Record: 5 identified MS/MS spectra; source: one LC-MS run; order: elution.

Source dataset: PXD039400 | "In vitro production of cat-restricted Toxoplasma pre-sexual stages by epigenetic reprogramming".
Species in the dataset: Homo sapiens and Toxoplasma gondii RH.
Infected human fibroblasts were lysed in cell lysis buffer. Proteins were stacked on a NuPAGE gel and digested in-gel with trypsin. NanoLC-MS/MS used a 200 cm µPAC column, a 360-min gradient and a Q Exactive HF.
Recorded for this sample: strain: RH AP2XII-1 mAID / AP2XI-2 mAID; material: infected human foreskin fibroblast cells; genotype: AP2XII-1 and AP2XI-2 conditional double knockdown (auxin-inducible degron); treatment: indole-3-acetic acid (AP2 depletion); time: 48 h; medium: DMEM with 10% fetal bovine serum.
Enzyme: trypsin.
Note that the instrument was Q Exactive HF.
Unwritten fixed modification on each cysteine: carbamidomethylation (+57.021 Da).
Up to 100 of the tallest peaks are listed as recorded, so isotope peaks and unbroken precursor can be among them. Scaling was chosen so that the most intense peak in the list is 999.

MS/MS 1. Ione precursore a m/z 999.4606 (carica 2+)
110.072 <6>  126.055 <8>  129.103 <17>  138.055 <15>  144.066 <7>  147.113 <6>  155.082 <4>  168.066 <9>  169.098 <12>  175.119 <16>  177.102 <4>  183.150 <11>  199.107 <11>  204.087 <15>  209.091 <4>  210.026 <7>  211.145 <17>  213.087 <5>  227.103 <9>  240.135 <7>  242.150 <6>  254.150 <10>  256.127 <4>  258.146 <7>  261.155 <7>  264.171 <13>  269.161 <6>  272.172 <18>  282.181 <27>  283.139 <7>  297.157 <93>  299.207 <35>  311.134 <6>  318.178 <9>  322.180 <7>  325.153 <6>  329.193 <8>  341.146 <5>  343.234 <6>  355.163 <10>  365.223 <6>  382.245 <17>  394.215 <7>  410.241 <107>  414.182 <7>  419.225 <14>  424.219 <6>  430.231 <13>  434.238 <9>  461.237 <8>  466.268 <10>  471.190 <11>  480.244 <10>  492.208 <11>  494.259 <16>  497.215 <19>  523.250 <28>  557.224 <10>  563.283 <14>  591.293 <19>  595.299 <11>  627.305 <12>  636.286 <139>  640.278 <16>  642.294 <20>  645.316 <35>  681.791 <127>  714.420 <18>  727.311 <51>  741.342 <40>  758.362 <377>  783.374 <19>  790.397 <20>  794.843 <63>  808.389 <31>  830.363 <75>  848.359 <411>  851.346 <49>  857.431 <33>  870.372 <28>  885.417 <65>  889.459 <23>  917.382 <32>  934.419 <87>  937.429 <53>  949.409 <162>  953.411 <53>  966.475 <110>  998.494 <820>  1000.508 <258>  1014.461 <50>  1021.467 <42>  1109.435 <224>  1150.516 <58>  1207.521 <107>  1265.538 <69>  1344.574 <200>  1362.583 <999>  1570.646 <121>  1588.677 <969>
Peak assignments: 147.113: y1 +K | 261.155: y2 +N | 318.178: y3 +G | 419.225: y4 +T | 636.286: y6 +GC | 848.359: y8 +PD | 949.409: y9 +T | 1109.435: y10 +C | 1265.538: y12 +GV | 1362.583: y13 +P | 681.791: y13^2 | 1588.677: y15 +PE | 794.843: y15^2 | 211.145: b2 +LP | 282.181: b3 +A | 410.241: b4 +Q | 129.103: y1-H2O | 1344.574: y13-H2O | 1570.646: y15-H2O | 264.171: b3-H2O | 183.150: a2 | 382.245: a4 | 155.082: internal PG | 169.098: internal PA | 199.107: internal TP | 209.091: internal PE-H2O | 213.087: internal PD | 227.103: internal PE | 254.150: internal PGV | 297.157: internal PAQ | 355.163: internal QPE | 414.182: internal PGVC | 480.244: internal PEPGV | 523.250: internal PAQPE | 640.278: internal PEPGVC
ID: LPAQPEPGVCTPDGCTGNK
Match probability: 99%
Modified residues: only the fixed ones; Monoisotopic mass: 1996.8983 Da; Precursor mass error: +4.2 ppm; Matched intensity: 57%; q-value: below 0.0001

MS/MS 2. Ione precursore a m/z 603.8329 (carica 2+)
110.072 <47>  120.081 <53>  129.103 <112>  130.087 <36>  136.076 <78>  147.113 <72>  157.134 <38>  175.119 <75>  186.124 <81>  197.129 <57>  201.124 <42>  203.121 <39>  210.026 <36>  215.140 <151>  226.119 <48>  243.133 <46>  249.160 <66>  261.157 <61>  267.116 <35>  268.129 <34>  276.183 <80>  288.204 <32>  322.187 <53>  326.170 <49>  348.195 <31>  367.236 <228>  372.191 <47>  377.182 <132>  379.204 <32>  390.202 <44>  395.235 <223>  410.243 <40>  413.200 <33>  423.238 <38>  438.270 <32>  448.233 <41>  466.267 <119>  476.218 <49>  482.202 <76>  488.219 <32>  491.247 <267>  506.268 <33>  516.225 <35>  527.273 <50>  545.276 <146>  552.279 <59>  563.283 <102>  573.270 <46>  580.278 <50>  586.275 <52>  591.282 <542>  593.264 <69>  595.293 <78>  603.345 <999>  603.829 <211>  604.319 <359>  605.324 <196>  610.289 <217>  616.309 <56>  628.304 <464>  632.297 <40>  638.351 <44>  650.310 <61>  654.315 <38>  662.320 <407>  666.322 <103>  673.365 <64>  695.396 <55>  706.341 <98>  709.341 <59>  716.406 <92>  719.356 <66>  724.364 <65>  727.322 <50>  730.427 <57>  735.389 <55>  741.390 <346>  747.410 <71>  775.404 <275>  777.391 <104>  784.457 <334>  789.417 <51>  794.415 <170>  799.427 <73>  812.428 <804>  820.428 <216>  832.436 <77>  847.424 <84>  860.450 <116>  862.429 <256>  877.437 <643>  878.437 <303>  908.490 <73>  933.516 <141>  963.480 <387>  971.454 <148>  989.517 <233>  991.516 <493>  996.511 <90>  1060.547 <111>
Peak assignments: 147.113: y1 +K | 261.157: y2 +N | 390.202: y3 +E | 491.247: y4 +T | 628.304: y5 +H | 741.390: y6 +I | 812.428: y7 +A | 395.235: b4 | 466.267: b5 +A | 716.406: b7 +IH | 1060.547: b10 +TEN | 129.103: y1-H2O | 130.087: y1-NH3 | 372.191: y3-H2O | 610.289: y5-H2O | 724.364: y6-NH3 | 794.415: y7-H2O | 908.490: y8-NH3 | 367.236: a4 | 438.270: a5 | 603.829: prec^2 | 322.187: internal AIH | 423.238: internal AIHT | 482.202: internal HTEN | 110.072: immonium H
ID: (-17.03)-QGLIAIHTENK
Match probability: 90%
Modified residues: cyclisation to pyroglutamate on the N-terminus; Monoisotopic mass: 1205.6404 Da; Precursor mass error: +9.0 ppm; Matched intensity: 29%; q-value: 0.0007

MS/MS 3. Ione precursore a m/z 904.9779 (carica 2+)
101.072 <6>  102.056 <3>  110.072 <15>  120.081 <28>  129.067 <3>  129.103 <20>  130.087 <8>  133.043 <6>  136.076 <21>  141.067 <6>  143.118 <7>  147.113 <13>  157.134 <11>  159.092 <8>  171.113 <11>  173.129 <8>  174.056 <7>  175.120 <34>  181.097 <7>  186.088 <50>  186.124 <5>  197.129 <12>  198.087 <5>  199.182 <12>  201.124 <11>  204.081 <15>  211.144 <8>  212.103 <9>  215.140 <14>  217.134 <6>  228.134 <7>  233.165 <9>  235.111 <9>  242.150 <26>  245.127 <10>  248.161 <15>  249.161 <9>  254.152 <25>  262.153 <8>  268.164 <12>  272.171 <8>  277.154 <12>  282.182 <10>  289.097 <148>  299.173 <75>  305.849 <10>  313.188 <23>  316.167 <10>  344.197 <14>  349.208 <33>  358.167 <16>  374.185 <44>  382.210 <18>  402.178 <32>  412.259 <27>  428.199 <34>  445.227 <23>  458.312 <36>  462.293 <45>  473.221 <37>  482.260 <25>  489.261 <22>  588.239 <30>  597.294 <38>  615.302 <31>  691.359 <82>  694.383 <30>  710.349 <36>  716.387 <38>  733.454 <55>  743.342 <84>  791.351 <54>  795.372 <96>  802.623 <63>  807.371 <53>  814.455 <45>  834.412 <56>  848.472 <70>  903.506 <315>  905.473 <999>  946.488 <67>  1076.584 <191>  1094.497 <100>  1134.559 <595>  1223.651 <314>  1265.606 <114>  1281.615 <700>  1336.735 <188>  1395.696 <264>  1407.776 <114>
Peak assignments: 147.113: y1 +K | 248.161: y2 +T | 349.208: y3 +T | 462.293: y4 +I | 848.472: y8 | 1076.584: y10 +DL | 1223.651: y11 +F | 1336.735: y12 +L | 1407.776: y13 +A | 289.097: b3 +CAG | 402.178: b4 +L | 473.221: b5 +A | 129.103: y1-H2O | 130.087: y1-NH3 | 133.043: a1 | 204.081: a2 | 374.185: a4 | 445.227: a5 | 242.150: internal AGL | 313.188: internal AGLA | 120.081: immonium F
ID: CAGLALFDLDGTLITTK
Match probability: 99%
Modified residues: only the fixed ones; Monoisotopic mass: 1807.9390 Da; Precursor mass error: +1.2 ppm; Matched intensity: 23%; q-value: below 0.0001

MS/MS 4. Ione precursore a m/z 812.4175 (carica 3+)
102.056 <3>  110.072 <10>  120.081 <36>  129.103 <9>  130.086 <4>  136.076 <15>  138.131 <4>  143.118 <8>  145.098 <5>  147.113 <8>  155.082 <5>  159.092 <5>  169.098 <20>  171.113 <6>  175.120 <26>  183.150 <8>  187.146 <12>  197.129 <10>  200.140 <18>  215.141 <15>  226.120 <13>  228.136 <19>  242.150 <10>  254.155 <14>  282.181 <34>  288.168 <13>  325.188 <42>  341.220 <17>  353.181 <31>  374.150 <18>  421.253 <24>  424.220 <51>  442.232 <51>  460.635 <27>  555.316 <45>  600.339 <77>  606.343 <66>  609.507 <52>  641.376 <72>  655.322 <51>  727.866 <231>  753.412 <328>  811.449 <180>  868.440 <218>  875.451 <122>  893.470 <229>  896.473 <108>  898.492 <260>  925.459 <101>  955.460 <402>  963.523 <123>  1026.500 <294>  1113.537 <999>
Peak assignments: 175.120: y1 +R | 421.253: y3 +FV | 606.343: y5 +GQ | 753.412: y6 +F | 868.440: y7 +D | 955.460: y8 +S | 1026.500: y9 +A | 1113.537: y10 +S | 442.232: b5 | 555.316: b6 +L | 353.181: b4-H2O | 424.220: b5-H2O | 102.056: a1 | 143.118: internal LG-CO | 169.098: internal PA | 171.113: internal LG | 242.150: internal ALG | 282.181: internal ALP | 374.150: internal VNC | 655.322: internal PAIVNC | 120.081: immonium F
ID: EALGALPAIVNCLSASDFGQFVR
Match probability: 90%
Modified residues: only the fixed ones; Monoisotopic mass: 2434.2315 Da; Precursor mass error: -0.3 ppm; Matched intensity: 60%; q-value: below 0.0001

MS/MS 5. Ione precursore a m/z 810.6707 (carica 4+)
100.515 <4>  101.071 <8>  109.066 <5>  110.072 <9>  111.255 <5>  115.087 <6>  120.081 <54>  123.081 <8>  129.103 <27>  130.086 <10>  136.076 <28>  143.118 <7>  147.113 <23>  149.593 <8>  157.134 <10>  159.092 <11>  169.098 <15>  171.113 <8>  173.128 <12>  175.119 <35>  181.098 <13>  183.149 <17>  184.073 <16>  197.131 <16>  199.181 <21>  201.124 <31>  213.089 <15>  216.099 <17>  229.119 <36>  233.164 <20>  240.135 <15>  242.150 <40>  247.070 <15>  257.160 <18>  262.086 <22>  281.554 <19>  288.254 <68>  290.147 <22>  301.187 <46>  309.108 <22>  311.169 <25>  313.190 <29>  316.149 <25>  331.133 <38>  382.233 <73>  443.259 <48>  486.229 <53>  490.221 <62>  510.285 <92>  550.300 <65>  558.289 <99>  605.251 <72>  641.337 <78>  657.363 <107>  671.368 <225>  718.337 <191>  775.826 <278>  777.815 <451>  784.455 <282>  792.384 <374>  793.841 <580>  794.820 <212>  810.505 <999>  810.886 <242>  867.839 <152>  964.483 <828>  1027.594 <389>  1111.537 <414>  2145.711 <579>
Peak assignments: 147.113: y1 +K | 301.187: y3 +GP | 443.259: y5 +AA | 558.289: y6 +D | 671.368: y7 +L | 784.455: y8 +L | 1027.594: y11 +SGV | 262.086: b2 +NM(+15.99) | 129.103: y1-H2O | 130.086: y1-NH3 | 311.169: b3-CH4SO | 110.072: immonium H | 120.081: immonium F | 136.076: immonium Y
ID: NM(+15.99)INNLYTATFSAHFISSAISGVLLDAAGPK
Match probability: 90%
Modified residues: oxidation on M2; Monoisotopic mass: 3238.6332 Da; Precursor mass error: +6.3 ppm; Matched intensity: 16%; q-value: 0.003